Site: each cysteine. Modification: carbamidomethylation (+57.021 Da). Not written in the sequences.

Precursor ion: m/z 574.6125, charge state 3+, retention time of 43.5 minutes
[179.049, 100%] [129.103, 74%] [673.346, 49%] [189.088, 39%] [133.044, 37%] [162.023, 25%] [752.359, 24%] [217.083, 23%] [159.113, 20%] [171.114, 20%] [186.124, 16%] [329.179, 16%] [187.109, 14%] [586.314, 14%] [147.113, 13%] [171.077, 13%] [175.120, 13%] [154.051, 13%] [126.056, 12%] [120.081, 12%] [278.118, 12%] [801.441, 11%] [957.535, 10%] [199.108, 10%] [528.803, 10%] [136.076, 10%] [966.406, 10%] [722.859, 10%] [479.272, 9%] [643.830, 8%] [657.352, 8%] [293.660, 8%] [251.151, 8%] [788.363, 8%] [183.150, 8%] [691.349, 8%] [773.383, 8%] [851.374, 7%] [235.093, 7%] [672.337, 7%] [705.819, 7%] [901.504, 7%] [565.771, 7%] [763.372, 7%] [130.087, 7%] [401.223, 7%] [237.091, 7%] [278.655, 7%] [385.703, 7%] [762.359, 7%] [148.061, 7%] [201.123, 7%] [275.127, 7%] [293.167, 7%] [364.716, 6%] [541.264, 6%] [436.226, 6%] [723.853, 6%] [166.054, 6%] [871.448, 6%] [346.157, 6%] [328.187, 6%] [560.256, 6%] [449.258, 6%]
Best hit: TPLHHAVDCGKIDVC - near certain, 99%
Mods: only the fixed ones
Calculated monoisotopic mass: 1720.8025 Da
Mass error: +7.6 ppm
Bond coverage: 10 of 14
Taxon: Nematostella vectensis
Neutral mass: 1720.816 Da
Cleavage: one end was not made by the enzyme
Fragment matches: y1 179.049, y6-18 673.346, C(cam) immonium 133.044, a2 171.114, b6^2 329.179, b5 586.314, y2 278.118, b2 199.108, y8 966.406, b13^2 722.859, b6 657.352, b5^2 293.660, y6 691.349, y7 851.374, y12^2 705.819, y13^2 762.359, b8^2 436.226, b8 871.448, int CGK 346.157, int IDV 328.187, b4 449.258

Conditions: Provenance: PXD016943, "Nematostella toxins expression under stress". Sample from Nematostella vectensis. Sample details: material: whole polyps (3 females pooled); strain: North Carolina population; treatment: control (20 °C, normal conditions). Cleavage enzyme: trypsin. Fragment spectra were generated by HCD and measured on Q Exactive.